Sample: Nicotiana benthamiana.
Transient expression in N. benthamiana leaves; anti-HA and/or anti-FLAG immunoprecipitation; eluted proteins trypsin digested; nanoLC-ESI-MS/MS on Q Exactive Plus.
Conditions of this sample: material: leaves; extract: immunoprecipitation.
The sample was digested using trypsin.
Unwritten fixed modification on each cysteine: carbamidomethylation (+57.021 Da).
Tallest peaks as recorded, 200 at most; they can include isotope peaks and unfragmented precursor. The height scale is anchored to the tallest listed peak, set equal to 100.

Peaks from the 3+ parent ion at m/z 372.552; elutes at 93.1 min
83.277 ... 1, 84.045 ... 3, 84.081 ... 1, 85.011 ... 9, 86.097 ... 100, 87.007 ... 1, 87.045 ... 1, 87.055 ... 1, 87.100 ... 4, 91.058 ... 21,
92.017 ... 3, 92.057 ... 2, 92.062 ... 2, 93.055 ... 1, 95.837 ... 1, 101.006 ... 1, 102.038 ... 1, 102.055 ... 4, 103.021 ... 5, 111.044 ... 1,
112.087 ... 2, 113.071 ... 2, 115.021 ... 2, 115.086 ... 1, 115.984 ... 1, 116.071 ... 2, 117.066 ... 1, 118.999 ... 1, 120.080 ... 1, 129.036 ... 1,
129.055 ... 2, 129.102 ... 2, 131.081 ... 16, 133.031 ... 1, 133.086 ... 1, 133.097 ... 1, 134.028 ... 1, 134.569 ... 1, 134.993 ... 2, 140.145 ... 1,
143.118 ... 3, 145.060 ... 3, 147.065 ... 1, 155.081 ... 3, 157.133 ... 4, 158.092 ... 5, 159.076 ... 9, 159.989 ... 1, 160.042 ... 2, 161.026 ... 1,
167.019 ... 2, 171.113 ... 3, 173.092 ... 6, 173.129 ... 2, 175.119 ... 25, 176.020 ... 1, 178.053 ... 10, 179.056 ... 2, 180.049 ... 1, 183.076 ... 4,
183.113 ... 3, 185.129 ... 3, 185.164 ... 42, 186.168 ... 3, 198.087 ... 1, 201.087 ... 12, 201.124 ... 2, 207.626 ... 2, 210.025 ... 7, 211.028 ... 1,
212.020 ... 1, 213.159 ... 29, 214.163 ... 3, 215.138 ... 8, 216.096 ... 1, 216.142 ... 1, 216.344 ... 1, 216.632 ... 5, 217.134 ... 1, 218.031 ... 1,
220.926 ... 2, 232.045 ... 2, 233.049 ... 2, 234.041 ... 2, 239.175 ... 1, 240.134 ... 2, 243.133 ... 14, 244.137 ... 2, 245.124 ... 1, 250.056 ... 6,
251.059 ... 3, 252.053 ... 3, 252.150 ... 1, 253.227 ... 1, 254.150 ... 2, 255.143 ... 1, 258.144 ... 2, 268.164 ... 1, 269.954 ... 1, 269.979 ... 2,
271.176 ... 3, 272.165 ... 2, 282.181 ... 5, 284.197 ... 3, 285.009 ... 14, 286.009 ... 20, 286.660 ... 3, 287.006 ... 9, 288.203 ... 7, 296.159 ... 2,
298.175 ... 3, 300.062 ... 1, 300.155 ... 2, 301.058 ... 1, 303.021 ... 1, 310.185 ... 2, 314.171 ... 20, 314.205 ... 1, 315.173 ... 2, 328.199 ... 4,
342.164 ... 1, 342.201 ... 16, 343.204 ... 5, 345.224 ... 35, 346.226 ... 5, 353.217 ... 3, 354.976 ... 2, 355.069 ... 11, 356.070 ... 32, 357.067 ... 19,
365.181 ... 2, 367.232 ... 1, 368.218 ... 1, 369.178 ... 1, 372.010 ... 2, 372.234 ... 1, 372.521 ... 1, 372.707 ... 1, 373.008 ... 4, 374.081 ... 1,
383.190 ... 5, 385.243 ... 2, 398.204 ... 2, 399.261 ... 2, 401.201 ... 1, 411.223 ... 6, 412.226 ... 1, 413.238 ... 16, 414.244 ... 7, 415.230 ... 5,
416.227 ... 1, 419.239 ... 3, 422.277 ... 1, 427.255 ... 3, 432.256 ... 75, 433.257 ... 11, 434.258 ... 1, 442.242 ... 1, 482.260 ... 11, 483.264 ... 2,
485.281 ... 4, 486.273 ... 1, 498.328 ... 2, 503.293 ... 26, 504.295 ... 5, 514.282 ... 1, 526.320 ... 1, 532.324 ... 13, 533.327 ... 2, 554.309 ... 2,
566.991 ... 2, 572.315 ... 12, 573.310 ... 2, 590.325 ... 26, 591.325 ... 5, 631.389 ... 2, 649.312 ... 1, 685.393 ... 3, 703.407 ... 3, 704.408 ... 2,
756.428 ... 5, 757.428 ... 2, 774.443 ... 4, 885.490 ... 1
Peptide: VLEALSASGLR [almost certain, 99%]
Explained intensity: 65%
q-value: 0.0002
Precursor neutral mass: 1114.634 Da
Order not fixed by the main ion series: V1-L2
Ion assignments: 86.097 imm L/I, 432.256 y4, 185.164 a2, 345.224 y3, 213.159 b2, 503.293 y5, 590.325 y6, 175.119 y1, 314.171 LEA internal, 342.201 b3, 131.081 SA-CO internal, 413.238 b4, 243.133 LE internal, 572.315 y6-H2O, 201.087 EA internal, 433.257 y4 13C, 159.076 SA internal, 215.138 LE-CO internal, 288.203 y2, 414.244 y4-H2O, 173.092 EA-CO internal, 415.230 y4-NH3, 216.632 y4^2, 504.295 y5 13C, 158.092 y1-NH3, 591.325 y6 13C, 343.204 b3 13C, 756.428 y8-H2O, 346.226 y3 13C, 485.281 y5-H2O, 774.443 y8, 102.055 imm E, 183.076 EA-H2O internal, 328.199 y3-NH3, 157.133 AL-CO internal, 703.407 y7, 143.118 GL-CO internal, 214.163 b2 13C, 84.045 imm E-H2O, 185.129 AL internal, 186.168 a2 13C, 271.176 y2-NH3, 183.113 LS-H2O internal, 427.255 LEAL internal, 171.113 GL internal, 145.060 SG internal, 685.393 y7-H2O, 286.660 y6-H2O^2, 112.087 imm R-NH3, 173.129 LS-CO internal, 315.173 LEA internal 13C, 201.124 LS internal, 296.159 LEA-H2O internal, 207.626 y4-H2O^2, 385.243 a4, 240.134 SGL-H2O internal, 258.144 SGL internal, 244.137 LE internal 13C, 757.428 y8-H2O 13C, 704.408 y7 13C, 498.328 a5, 217.134 y4^2 13C, 314.205 a3, 401.201 EALS internal, 117.066 SG-CO internal, 434.258 y4 13C2, 526.320 b5, 252.150 y5^2, 216.142 LE-CO internal 13C, 216.096 ASG internal, 198.087 ASG-H2O internal